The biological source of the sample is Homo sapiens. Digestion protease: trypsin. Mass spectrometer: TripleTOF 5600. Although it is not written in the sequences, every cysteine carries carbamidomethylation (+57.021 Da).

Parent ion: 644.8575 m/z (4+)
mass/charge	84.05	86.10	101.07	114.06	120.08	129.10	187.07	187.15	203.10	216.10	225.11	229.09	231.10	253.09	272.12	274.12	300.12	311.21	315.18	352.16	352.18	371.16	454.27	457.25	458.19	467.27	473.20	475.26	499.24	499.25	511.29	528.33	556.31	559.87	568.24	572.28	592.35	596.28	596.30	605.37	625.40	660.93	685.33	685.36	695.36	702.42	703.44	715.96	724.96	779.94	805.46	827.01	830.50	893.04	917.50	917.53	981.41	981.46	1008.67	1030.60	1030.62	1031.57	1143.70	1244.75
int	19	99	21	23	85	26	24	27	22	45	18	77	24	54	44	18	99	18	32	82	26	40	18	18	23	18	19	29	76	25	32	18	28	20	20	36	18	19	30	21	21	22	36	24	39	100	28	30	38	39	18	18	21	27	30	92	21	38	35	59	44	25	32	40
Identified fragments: {"1008.67": "y9", "625.40": "y11^2+ +LQ", "660.93": "y12^2+ +A", "724.96": "y13^2+ +Q", "827.01": "y15^2+ +GF", "253.09": "b2 +DH", "352.16": "b3 +V", "499.24": "b4 +F", "596.28": "b5 +P", "695.36": "b6 +V", "981.46": "b9 +NDG", "559.87": "y10-18^2+", "715.96": "y13-18^2+", "1030.60": "y19-18^2+", "86.10": "imm. L/I", "101.07": "imm. Q", "120.08": "imm. F"}
Rank 1: DHVFPVNDGFQALQGIIHSILKK - 0.90
Modified residues: none
Monoisotopic mass: 2575.3911 Da
Precursor error: +3.8 ppm
Share of listed intensity explained: 33%
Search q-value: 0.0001
From protein: Anthrax toxin receptor 1 (ANTXR1, Q9H6X2)
Location: 196-218
Protein's organism: Homo sapiens
Precursor neutral mass: 2575.401 Da